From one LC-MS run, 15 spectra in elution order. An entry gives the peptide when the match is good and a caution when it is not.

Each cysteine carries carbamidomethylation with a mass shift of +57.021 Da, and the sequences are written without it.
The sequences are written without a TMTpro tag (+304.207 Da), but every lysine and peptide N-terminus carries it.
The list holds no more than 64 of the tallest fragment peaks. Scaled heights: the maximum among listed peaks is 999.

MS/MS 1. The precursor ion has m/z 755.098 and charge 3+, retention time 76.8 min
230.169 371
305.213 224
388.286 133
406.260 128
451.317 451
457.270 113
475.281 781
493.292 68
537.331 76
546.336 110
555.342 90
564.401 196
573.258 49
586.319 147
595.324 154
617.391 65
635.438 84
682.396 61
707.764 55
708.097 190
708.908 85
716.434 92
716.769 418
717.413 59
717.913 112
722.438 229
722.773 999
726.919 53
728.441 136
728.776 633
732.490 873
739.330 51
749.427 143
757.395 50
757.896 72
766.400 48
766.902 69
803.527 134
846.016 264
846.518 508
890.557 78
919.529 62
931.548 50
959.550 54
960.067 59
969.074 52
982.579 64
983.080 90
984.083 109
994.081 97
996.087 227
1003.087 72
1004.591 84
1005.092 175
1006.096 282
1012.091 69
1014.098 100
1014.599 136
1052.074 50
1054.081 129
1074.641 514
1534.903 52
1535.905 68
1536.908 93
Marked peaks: 451.317 y1 | 564.401 y2 | 635.438 y3 | 732.490 y4 | 803.527 y5 | 890.557 y6 | 1074.641 y8 | 846.016 y11^2 | 406.260 b1 | 573.258 b2 | 595.324 b5^2 | 766.400 b9^2 | 475.281 b2-H3PO4 | 739.330 b4-H2O | 546.336 b5-H3PO4^2 | 586.319 b5-H2O^2 | 717.413 b9-H3PO4^2 | 757.395 b9-H2O^2 | 722.438 parent-H3PO4^3 | 749.427 parent-NH3^3 | 617.391 PSK internal | 305.213 cleaved tag | 757.896 b9-H2O^2 iso1 | 766.902 b9^2 iso1 | 846.518 y11^2 iso1
Putative peptide: TS[+79.9663]PSKPSSAPALK - 98%
PTMs: phosphorylation on S2
Formula: C79[13C]21H171N18[15N]6O31P
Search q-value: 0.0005
Neutral mass: 2262.272 Da

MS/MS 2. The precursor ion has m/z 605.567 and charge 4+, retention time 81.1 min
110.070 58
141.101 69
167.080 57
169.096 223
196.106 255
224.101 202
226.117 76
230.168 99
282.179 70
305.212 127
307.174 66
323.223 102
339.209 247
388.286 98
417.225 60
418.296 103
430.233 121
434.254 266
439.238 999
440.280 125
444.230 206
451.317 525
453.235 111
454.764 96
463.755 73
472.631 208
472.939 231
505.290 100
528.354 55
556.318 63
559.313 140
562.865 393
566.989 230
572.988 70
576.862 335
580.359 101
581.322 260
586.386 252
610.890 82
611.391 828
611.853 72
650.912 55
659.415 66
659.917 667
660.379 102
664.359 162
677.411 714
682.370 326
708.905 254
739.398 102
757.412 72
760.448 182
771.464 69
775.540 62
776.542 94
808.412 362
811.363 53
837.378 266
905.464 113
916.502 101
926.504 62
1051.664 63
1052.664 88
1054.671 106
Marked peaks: 451.317 y1 | 528.354 y4^2 | 611.853 y5^2 | 660.379 y6^2 | 708.905 y7^2 | 472.939 y7^3 | 505.290 y8^3 | 434.254 b1 | 581.322 b2 | 682.370 b3 | 562.865 y5-H3PO4^2 | 611.391 y6-H3PO4^2 | 659.917 y7-H3PO4^2 | 664.359 b3-H2O | 808.412 b5-H3PO4 | 905.464 b6-H3PO4 | 305.212 cleaved tag
Putative peptide: EFTGS[+79.9663]PPPS[+79.9663]ATKK - 95%
PTMs: phosphorylation on S5 and phosphorylation on S9
Formula: C84[13C]21H172N18[15N]6O35P2
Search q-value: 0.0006
Neutral mass: 2418.239 Da

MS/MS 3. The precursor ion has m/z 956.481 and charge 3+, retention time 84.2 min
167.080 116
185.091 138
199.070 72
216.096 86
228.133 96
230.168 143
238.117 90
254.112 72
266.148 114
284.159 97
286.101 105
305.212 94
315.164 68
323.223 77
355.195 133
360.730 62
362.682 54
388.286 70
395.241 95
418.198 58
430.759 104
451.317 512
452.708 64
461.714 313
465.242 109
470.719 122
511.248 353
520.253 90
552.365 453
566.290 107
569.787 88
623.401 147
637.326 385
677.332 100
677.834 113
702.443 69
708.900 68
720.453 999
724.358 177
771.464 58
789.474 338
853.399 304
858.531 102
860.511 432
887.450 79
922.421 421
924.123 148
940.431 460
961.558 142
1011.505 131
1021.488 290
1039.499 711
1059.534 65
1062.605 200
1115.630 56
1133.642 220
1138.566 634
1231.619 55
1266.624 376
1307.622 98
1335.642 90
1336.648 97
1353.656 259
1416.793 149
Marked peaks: 451.317 y1 | 552.365 y2 | 623.401 y3 | 720.453 y4 | 360.730 y4^2 | 887.450 y5 | 1059.534 y7 | 1231.619 y9 | 465.242 b1 | 566.290 b2 | 637.326 b3 | 724.358 b4 | 853.399 b5 | 940.431 b6 | 1039.499 b7 | 1138.566 b8 | 1266.624 b9 | 1353.656 b10 | 702.443 y4-H2O | 789.474 y5-H3PO4 | 395.241 y5-H3PO4^2 | 860.511 y6-H3PO4 | 430.759 y6-H3PO4^2 | 961.558 y7-H3PO4 | 1062.605 y8-H3PO4 | 1133.642 y9-H3PO4 | 1416.793 y12-H3PO4 | 708.900 y12-H3PO4^2 | 922.421 b6-H2O | 1021.488 b7-H2O | 1335.642 b10-H2O | 1011.505 a7 | 167.080 SP-H2O internal | 185.091 SP internal | 216.096 QS internal | 228.133 VQ internal | 266.148 PSV-H2O internal | 284.159 PSV internal | 315.164 VQS internal | 355.195 PSVA internal | 305.212 cleaved tag | 1336.648 b10-H2O iso1
Putative peptide: CTASESVVQSPSVATTAS[+79.9663]PATK - 99%
PTMs: phosphorylation on S18
Formula: C105[13C]14H202N27[15N]4O45PS
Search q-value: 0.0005
Neutral mass: 2866.421 Da

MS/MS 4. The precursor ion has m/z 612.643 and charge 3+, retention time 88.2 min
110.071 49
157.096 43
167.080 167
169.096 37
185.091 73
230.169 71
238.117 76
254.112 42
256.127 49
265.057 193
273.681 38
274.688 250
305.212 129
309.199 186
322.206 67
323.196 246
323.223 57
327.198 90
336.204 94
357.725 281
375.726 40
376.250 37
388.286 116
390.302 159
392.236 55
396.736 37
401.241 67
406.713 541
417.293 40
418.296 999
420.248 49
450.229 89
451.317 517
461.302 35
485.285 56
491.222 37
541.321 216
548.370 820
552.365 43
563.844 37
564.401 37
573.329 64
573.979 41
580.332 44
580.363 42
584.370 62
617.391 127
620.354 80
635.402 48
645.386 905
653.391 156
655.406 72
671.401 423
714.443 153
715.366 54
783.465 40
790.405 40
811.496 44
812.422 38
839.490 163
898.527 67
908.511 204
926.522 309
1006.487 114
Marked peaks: 451.317 y1 | 548.370 y2 | 274.688 y2^2 | 715.366 y3 | 812.422 y4 | 406.713 y4^2 | 450.229 y5^2 | 418.296 b1 | 617.391 y3-H3PO4 | 309.199 y3-H3PO4^2 | 714.443 y4-H3PO4 | 357.725 y4-H3PO4^2 | 401.241 y5-H3PO4^2 | 485.285 y7-H3PO4^2 | 584.370 b3-H2O | 671.401 b4-H3PO4 | 839.490 b6-H3PO4 | 926.522 b7-H3PO4 | 1006.487 b7-H2O | 390.302 a1 | 157.096 PS-CO internal | 167.080 PS-H2O internal | 169.096 PA internal | 185.091 PS internal | 238.117 PAS-H2O internal | 256.127 PAS internal | 265.057 S[+79.9663]P internal | 305.212 cleaved tag
Putative peptide: LPSS[+79.9663]PASPS[+79.9663]PK - 75%; or LPS[+79.9663]SPASPS[+79.9663]PK - 25%
Same sequence; the site is what is uncertain.
Neutral mass: 1834.907 Da

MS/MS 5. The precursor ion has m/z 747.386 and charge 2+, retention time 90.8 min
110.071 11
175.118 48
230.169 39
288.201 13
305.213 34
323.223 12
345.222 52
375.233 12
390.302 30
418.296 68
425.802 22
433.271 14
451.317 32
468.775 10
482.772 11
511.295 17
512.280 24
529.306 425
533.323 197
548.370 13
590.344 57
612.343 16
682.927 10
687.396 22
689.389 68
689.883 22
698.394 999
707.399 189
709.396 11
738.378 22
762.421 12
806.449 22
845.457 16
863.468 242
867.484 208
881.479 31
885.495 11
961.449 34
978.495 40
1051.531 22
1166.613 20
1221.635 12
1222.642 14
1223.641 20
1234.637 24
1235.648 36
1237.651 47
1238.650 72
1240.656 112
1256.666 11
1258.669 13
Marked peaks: 175.118 y1 | 288.201 y2 | 375.233 y3 | 529.306 y5 | 961.449 y9 | 418.296 b1 | 533.323 b2 | 590.344 b3 | 687.396 b4 | 511.295 y5-H2O | 512.280 y5-NH3 | 612.343 y6-H3PO4 | 709.396 y7-H3PO4 | 806.449 y8-H3PO4 | 863.468 y9-H3PO4 | 978.495 y10-H3PO4 | 867.484 b6-H3PO4 | 390.302 a1 | 698.394 parent-H3PO4^2 | 738.378 parent-H2O^2 | 305.213 cleaved tag
Putative peptide: IDGPPT[+79.9663]PGSLR - 99%
PTMs: phosphorylation on T6
Formula: C56[13C]7H106N15[15N]2O22P
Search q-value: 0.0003
Neutral mass: 1492.757 Da

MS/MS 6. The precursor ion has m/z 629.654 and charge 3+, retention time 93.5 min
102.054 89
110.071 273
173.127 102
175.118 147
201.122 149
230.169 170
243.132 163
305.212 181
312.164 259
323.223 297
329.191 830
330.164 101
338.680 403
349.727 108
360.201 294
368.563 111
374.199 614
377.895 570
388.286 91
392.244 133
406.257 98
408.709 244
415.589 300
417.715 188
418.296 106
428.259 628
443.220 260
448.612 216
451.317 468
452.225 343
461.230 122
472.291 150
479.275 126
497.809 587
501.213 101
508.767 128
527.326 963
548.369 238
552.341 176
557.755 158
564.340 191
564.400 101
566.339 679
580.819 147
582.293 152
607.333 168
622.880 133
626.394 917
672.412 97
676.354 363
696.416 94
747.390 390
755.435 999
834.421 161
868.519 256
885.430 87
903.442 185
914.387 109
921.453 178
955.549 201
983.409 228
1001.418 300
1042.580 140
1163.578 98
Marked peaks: 175.118 y1 | 329.191 y3 | 428.259 y4 | 527.326 y5 | 626.394 y6 | 755.435 y7 | 868.519 y8 | 955.549 y9 | 1042.580 y10 | 392.244 b1 | 479.275 b2 | 607.333 b3 | 312.164 y3-NH3 | 676.354 b4-H3PO4 | 747.390 b5-H3PO4 | 834.421 b6-H3PO4 | 914.387 b6-H2O | 921.453 b7-H3PO4 | 1001.418 b7-H2O | 1163.578 b9-H3PO4 | 173.127 SL-CO internal | 201.122 SL internal | 243.132 LE internal | 330.164 SLE internal | 102.054 imm E | 305.212 cleaved tag
Putative peptide: SSQS[+79.9663]ASSLEVVVPGR - 99%
PTMs: phosphorylation on S4
Formula: C70[13C]7H133N20[15N]2O30P
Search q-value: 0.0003
Neutral mass: 1885.940 Da

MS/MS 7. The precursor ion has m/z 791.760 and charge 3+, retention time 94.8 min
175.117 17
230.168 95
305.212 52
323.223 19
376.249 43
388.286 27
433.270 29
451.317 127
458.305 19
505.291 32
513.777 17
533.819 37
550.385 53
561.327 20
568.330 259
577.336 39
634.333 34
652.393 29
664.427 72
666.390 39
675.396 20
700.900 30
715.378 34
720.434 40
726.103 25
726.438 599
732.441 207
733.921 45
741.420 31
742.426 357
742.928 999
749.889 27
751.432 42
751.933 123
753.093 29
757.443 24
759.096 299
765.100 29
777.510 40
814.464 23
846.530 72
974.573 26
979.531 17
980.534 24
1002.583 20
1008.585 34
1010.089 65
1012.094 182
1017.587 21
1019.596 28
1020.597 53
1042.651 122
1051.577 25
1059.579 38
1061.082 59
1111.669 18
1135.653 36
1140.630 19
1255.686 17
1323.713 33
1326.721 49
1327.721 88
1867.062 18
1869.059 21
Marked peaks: 451.317 y1 | 550.385 y2 | 664.427 y3 | 777.510 y4 | 1140.630 y7 | 376.249 b1 | 505.291 b2 | 634.333 b3 | 533.819 b4^2 | 715.378 b7^2 | 846.530 y5-H3PO4 | 513.777 y6-NH3^2 | 1042.651 y7-H3PO4 | 1135.653 b5-H3PO4 | 568.330 b5-H3PO4^2 | 666.390 b7-H3PO4^2 | 749.889 b8-H3PO4^2 | 759.096 parent-H3PO4^3 | 305.212 cleaved tag
Putative peptide: AEEKS[+79.9663]PVS[+79.9663]INVK - 99%
PTMs: phosphorylation on S5 and phosphorylation on S8
Formula: C80[13C]21H174N18[15N]6O35P2
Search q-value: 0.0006
Neutral mass: 2372.258 Da

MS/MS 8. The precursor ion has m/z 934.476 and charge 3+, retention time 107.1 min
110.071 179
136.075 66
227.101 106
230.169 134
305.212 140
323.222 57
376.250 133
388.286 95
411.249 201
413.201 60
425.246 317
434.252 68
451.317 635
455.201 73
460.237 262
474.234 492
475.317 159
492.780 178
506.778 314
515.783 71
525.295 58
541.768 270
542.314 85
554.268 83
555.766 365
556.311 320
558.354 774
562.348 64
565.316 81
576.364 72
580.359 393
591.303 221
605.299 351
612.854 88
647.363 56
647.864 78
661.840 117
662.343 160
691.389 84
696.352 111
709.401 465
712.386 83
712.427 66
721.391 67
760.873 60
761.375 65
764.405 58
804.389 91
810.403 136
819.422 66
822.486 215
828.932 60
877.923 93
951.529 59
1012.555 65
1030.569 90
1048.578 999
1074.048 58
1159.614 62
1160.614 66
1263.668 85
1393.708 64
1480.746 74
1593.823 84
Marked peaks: 451.317 y1 | 580.359 y2 | 709.401 y3 | 822.486 y4 | 951.529 y5 | 1048.578 y6 | 1263.668 y8 | 376.250 b1 | 475.317 b2 | 810.403 b5 | 474.234 b6^2 | 555.766 b7^2 | 605.299 b8^2 | 661.840 b9^2 | 562.348 y2-H2O | 691.389 y3-H2O | 1030.569 y6-H2O | 515.783 y6-H2O^2 | 1159.614 y7-NH3 | 558.354 b3-H3PO4 | 712.427 b5-H3PO4 | 425.246 b6-H3PO4^2 | 1012.555 b7-H3PO4 | 506.778 b7-H3PO4^2 | 556.311 b8-H3PO4^2 | 612.854 b9-H3PO4^2 | 696.352 b10-H2O^2 | 760.873 b11-H2O^2 | 764.405 b12-H3PO4^2 | 804.389 b12-H2O^2 | 227.101 PE internal | 455.201 PGHY internal | 554.268 PGHYV internal | 110.071 imm H | 136.075 imm Y | 305.212 cleaved tag | 662.343 b9^2 iso1 | 761.375 b11-H2O^2 iso1 | 1160.614 y7-NH3 iso1
Putative peptide: AVT[+79.9663]PGHYVLSESQPELEEK - 95%
PTMs: phosphorylation on T3
Formula: C109[13C]14H196N25[15N]4O42P
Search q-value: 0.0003
Neutral mass: 2800.406 Da

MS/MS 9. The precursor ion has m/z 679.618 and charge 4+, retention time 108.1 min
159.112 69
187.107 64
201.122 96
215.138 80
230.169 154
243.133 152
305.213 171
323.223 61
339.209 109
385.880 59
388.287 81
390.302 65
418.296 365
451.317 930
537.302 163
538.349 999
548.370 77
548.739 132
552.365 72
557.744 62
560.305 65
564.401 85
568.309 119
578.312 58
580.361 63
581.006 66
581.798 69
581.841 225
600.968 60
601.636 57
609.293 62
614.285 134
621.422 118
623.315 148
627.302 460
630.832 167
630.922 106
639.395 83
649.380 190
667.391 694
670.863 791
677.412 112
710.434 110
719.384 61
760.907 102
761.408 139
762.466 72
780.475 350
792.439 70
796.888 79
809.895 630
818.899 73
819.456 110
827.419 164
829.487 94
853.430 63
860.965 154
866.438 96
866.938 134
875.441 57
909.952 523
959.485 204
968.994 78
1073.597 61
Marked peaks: 451.317 y1 | 538.349 y2 | 667.391 y3 | 780.475 y4 | 418.296 b1 | 1073.597 b7 | 537.302 b7^2 | 818.899 b12^2 | 875.441 b13^2 | 649.380 y3-H2O | 762.466 y4-H2O | 670.863 b10-H3PO4^2 | 719.384 b11-H3PO4^2 | 809.895 b12-H2O^2 | 866.438 b13-H2O^2 | 909.952 b14-H2O^2 | 959.485 b15-H2O^2 | 390.302 a1 | 159.112 SV-CO internal | 187.107 SV internal | 201.122 IS internal | 215.138 TI internal | 243.133 LE internal | 305.213 cleaved tag | 866.938 b13-H2O^2 iso1
Putative peptide: LPNNSSRPST[+79.9663]PTISVLESK - 70%; or LPNNSSRPS[+79.9663]TPTISVLESK - 25%
Same sequence; the site is what is uncertain.
Neutral mass: 2714.443 Da

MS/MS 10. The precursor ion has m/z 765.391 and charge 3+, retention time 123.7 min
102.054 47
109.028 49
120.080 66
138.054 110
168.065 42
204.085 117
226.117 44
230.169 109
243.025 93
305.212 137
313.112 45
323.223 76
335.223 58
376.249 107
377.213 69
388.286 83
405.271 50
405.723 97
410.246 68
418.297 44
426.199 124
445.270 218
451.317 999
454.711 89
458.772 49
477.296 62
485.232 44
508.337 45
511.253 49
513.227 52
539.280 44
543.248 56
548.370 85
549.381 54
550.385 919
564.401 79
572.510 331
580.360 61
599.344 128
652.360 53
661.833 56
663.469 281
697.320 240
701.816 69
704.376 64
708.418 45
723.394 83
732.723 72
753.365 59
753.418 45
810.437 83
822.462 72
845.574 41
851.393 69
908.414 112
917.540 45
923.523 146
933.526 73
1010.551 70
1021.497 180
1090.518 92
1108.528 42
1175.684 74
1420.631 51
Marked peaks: 451.317 y1 | 550.385 y2 | 663.469 y3 | 376.249 b1 | 543.248 b2 | 697.320 b4 | 851.393 b6 | 908.414 b7 | 1021.497 b8 | 1108.528 b9 | 845.574 y5-H3PO4 | 1175.684 y9-H3PO4 | 445.270 b2-H3PO4 | 599.344 b4-H3PO4 | 753.418 b6-H3PO4 | 810.437 b7-H3PO4 | 923.523 b8-H3PO4 | 1010.551 b9-H3PO4 | 1090.518 b9-H2O | 1420.631 b13-H3PO4 | 102.054 imm E | 305.212 cleaved tag
Putative peptide: AS[+79.9663]PGPGGLSGGES[+79.9663]LLVK - 98%
PTMs: phosphorylation on S2 and phosphorylation on S13
Formula: C82[13C]14H164N20[15N]4O35P2
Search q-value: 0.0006
Neutral mass: 2293.151 Da

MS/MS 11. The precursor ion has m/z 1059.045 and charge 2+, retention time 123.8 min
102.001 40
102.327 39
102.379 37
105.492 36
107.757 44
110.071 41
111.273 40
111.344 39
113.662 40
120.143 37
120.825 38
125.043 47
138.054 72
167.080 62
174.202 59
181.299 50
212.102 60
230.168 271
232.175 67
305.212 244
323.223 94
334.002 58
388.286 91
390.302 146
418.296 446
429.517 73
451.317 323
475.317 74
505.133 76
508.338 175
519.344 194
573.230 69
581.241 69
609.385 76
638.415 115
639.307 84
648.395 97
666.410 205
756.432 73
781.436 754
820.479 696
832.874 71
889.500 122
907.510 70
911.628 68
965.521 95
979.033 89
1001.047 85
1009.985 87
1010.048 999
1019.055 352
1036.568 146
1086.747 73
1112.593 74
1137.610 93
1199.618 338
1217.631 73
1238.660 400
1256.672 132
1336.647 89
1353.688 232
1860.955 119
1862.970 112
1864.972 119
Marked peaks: 451.317 y1 | 508.338 y2 | 609.385 y3 | 820.479 y5 | 1336.647 y9 | 418.296 b1 | 519.344 b2 | 666.410 b3 | 781.436 b4 | 889.500 y6-H3PO4 | 1036.568 y7-H3PO4 | 1137.610 y8-H3PO4 | 1238.660 y9-H3PO4 | 1353.688 y10-H3PO4 | 648.395 b3-H2O | 965.521 b6-H2O | 1112.593 b7-H2O | 1199.618 b8-H3PO4 | 390.302 a1 | 638.415 a3 | 1010.048 parent-H3PO4^2 | 212.102 PN internal | 305.212 cleaved tag
Putative peptide: LTFDTTFS[+79.9663]PNTGK - 95%
PTMs: phosphorylation on S8
Formula: C80[13C]14H148N17[15N]4O31P
Neutral mass: 2116.075 Da

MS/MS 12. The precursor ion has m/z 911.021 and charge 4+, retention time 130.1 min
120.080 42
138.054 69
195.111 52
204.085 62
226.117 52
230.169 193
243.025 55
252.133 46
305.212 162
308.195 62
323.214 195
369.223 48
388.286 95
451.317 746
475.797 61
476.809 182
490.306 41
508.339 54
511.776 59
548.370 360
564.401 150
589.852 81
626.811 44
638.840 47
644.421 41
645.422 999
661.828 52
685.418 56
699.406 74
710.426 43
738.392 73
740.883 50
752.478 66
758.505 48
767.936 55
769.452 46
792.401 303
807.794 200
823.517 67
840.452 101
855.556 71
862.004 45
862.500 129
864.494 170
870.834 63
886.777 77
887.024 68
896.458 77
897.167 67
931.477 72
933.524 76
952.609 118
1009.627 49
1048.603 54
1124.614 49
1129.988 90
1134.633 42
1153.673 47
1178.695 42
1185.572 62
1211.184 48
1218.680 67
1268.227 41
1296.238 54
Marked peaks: 451.317 y1 | 548.370 y2 | 645.422 y3 | 323.214 y3^2 | 758.505 y4 | 855.556 y5 | 952.609 y6 | 476.809 y6^2 | 1009.627 y7 | 638.840 b6^2 | 840.452 b14^3 | 475.797 b4-H3PO4^2 | 1178.695 b6-H3PO4 | 589.852 b6-H3PO4^2 | 710.426 b8-H3PO4^2 | 767.936 b9-H3PO4^2 | 1048.603 b11-H3PO4^2 | 1153.673 b13-H3PO4^2 | 1211.184 b14-H3PO4^2 | 1296.238 b16-H3PO4^2 | 195.111 PP internal | 252.133 GPP internal | 308.195 PPL internal | 305.212 cleaved tag
Putative peptide: SKGS[+79.9663]LDQLDEKPLDLGPPLPPK - 60%; or S[+79.9663]KGSLDQLDEKPLDLGPPLPPK - 35%
Same sequence; the site is what is uncertain.
Neutral mass: 3640.055 Da

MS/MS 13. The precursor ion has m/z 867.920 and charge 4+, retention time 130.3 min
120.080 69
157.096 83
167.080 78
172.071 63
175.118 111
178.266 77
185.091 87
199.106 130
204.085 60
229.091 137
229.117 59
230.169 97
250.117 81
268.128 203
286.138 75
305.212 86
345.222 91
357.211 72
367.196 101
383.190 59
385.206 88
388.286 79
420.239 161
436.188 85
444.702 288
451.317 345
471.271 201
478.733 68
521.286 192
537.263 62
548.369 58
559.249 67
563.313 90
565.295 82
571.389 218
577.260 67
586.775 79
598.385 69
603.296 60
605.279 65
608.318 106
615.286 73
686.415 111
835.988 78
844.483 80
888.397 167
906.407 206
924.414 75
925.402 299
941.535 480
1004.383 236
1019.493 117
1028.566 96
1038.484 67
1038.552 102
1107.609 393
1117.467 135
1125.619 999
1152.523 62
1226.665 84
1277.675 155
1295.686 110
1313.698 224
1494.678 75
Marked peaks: 175.118 y1 | 345.222 y3 | 571.389 y5 | 686.415 y6 | 844.483 y8 | 941.535 y9 | 471.271 y9^2 | 1028.566 y10 | 1125.619 y11 | 563.313 y11^2 | 1226.665 y12 | 1313.698 y13 | 420.239 b1 | 521.286 b2 | 608.318 b3 | 1004.383 b6 | 1117.467 b7 | 1107.609 y11-H2O | 1295.686 y13-H2O | 906.407 b6-H3PO4 | 1019.493 b7-H3PO4 | 157.096 GV internal | 167.080 PS-H2O internal | 172.071 NG internal | 185.091 PS internal | 199.106 PT internal | 229.091 NGG internal | 229.117 DI internal | 268.128 GVE-H2O internal | 286.138 GVE internal | 383.190 GVEP internal | 385.206 PSTV internal | 305.212 cleaved tag
Putative peptide: DTSS[+79.9663]NDINGGVEPTPSTVSTPSPSADLLGLR - 90%; or DTS[+79.9663]SNDINGGVEPTPSTVSTPSPSADLLGLR - 5%
Same sequence; the site is what is uncertain.
PTMs: phosphorylation on S4
Formula: C136[13C]7H236N37[15N]2O58P
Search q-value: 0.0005
Neutral mass: 3467.651 Da

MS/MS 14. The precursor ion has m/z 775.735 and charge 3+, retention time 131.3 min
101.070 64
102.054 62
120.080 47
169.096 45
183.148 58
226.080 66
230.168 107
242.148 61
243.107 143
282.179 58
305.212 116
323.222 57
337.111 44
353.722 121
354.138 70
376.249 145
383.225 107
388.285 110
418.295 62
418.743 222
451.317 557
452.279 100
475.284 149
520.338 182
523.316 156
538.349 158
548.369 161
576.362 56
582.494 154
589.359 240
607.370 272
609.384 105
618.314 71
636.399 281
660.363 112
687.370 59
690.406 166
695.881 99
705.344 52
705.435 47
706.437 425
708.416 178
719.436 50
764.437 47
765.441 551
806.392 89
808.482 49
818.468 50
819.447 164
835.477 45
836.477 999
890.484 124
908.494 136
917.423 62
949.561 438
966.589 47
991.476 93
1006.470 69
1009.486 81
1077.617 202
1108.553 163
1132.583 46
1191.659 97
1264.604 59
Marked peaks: 451.317 y1 | 618.314 y2 | 705.344 y3 | 806.392 y4 | 1006.470 y6 | 376.249 b1 | 523.316 b2 | 636.399 b3 | 765.441 b4 | 836.477 b5 | 949.561 b6 | 1077.617 b7 | 1191.659 b8 | 520.338 y2-H3PO4 | 607.370 y3-H3PO4 | 708.416 y4-H3PO4 | 917.423 y5-H2O | 908.494 y6-H3PO4 | 818.468 b5-H2O | 808.482 a5 | 242.148 LQ internal | 243.107 QN internal | 101.070 imm Q | 102.054 imm E | 120.080 imm F | 305.212 cleaved tag
Putative peptide: AFLEALQNQAETSS[+79.9663]K - 65%; or AFLEALQNQAETS[+79.9663]SK - 30%
Same sequence; the site is what is uncertain.
Neutral mass: 2324.183 Da

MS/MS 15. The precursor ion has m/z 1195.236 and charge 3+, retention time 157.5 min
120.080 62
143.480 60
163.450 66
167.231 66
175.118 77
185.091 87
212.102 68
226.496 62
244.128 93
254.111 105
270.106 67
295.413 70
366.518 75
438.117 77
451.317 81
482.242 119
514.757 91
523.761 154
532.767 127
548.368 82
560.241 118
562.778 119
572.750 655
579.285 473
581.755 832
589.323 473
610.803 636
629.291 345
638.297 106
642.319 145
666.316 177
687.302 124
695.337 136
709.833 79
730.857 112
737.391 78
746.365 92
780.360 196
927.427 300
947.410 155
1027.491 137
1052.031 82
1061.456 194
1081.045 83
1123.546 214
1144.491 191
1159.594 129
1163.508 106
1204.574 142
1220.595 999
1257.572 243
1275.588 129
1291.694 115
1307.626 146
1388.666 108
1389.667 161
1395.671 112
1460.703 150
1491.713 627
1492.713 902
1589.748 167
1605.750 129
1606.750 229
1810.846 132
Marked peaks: 175.118 y1 | 579.285 y5 | 666.316 y6 | 780.360 y7 | 927.427 y8 | 1123.546 y10 | 1220.595 y11 | 610.803 y11^2 | 1307.626 y12 | 1491.713 y14 | 746.365 y14^2 | 1605.750 y15 | 687.302 b4 | 947.410 b6 | 1061.456 b7 | 1275.588 b9 | 1388.666 b10 | 589.323 b4-H3PO4 | 1144.491 b8-H2O | 1257.572 b9-H2O | 185.091 PS internal | 212.102 NP internal | 244.128 SVG internal | 642.319 PPVFNS internal | 120.080 imm F | 1389.667 b10 iso1 | 1492.713 y14 iso1 | 1606.750 y15 iso1
Putative peptide: GGTS[+79.9663]PYNTLIAESVGFNPSSPPVFNSPGSYR - 90%; or GGT[+79.9663]SPYNTLIAESVGFNPSSPPVFNSPGSYR - 10%
Same sequence; the site is what is uncertain.
PTMs: phosphorylation on S4
Formula: C151[13C]7H237N38[15N]2O53P
Neutral mass: 3582.686 Da

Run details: Proteins were cut into peptides with trypsin. The method of fragmentation was HCD.